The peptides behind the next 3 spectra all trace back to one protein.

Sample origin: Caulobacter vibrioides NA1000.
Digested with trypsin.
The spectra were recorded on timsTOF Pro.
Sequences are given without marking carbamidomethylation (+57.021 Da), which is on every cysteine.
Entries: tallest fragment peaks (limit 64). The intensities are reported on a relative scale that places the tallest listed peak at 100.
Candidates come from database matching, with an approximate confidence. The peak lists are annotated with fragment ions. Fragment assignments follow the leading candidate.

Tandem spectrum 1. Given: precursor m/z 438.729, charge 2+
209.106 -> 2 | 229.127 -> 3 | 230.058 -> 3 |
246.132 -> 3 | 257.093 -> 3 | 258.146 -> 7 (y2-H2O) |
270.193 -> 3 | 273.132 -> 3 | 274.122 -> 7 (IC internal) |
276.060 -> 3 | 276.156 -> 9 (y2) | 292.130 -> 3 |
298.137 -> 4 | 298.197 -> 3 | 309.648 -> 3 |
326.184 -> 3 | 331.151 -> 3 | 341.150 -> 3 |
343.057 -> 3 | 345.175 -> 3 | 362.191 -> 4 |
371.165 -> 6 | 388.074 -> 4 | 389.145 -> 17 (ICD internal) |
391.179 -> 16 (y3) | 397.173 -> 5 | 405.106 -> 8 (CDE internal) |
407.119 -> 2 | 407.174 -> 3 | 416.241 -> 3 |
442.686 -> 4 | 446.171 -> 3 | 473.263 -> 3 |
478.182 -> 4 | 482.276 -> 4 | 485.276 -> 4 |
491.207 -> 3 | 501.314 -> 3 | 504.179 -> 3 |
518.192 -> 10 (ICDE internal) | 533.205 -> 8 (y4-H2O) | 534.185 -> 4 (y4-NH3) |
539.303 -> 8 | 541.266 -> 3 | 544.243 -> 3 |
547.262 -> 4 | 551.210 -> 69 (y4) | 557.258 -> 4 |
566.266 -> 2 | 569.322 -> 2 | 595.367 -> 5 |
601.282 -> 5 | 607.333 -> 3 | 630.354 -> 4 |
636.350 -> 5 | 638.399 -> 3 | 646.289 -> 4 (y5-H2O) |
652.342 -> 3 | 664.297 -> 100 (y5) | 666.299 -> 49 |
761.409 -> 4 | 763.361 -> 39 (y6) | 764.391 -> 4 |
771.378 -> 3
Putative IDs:
- LVICDEK (confidence 99%)

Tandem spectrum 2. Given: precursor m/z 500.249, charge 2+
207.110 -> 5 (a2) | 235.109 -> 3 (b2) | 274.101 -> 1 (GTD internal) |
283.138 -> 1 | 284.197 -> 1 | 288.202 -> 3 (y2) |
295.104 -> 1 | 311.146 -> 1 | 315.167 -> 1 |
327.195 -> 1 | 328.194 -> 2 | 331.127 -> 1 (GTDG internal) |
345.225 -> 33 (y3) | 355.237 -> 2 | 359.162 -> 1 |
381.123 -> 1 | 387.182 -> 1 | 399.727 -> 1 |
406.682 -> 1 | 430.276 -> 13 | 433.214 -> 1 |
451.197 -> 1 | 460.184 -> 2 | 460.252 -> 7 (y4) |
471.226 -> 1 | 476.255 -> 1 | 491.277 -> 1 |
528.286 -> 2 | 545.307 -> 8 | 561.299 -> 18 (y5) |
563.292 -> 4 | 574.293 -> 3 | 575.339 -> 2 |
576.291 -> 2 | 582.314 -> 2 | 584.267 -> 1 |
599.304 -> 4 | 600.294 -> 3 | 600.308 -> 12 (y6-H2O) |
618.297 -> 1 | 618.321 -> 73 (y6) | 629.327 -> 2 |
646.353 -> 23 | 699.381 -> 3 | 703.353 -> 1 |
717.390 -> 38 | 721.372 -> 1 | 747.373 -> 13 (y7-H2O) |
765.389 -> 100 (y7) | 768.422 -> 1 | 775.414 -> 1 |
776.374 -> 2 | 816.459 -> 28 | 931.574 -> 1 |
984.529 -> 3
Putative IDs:
- AYFGTDGIR (confidence 99%)

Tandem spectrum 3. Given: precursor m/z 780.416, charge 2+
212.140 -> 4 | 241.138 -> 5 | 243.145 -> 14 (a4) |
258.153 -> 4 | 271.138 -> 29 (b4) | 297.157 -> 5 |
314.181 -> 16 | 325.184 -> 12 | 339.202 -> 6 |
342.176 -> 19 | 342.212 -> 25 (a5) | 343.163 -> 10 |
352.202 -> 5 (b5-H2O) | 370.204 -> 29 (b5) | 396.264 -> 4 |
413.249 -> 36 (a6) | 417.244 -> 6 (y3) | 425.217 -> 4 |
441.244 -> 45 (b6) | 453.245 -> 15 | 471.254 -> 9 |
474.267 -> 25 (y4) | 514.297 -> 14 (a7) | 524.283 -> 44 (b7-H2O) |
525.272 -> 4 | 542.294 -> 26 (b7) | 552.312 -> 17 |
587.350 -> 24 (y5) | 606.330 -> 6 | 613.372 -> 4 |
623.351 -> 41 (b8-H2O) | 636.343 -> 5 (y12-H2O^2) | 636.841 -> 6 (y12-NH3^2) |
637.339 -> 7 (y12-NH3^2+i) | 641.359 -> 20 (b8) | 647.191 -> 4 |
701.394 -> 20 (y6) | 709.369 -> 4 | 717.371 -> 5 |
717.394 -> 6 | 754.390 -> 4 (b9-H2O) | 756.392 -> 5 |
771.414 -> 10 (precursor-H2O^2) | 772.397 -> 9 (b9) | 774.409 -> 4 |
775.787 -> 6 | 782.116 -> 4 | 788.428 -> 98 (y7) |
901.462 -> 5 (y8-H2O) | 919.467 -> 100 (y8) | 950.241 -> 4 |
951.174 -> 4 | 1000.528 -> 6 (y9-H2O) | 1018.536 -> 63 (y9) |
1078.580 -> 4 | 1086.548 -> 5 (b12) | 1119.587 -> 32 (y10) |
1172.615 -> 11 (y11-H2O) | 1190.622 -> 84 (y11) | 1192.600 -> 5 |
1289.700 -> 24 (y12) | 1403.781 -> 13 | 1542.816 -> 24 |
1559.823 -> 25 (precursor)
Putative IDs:
- GGGVVATVMSNLGLER (confidence 99%)

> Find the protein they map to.
Phosphoglucosamine mutase (glmM, B8GXK7).

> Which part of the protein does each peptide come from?
AYFGTDGIR (5-13), LVICDEK (251-257), GGGVVATVMSNLGLER (282-297).

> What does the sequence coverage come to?
Sequence coverage: 32/448 residues, 7%.